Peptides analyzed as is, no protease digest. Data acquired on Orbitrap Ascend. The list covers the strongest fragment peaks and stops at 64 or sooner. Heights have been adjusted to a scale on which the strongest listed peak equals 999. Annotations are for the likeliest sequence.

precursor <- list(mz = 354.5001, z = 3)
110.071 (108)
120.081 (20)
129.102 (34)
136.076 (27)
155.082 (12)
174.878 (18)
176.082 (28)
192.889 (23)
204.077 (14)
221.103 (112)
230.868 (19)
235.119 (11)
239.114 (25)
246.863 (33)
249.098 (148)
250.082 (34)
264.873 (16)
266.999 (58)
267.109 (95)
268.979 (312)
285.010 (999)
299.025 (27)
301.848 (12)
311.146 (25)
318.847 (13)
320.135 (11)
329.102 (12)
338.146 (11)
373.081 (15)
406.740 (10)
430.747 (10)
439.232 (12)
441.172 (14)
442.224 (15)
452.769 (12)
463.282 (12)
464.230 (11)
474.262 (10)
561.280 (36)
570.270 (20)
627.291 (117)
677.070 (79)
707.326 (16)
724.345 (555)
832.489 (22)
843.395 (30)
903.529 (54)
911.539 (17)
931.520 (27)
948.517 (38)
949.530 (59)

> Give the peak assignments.
mz,ion
724.35,y6
627.29,y5
110.07,H immonium
843.40,y7-H2O
136.08,Y immonium
570.27,y4
442.22,int. PGMR
439.23,y3
320.14,b3-H2O
338.15,b3

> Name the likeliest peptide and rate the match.
AEHPGMRTY (confident, 99%)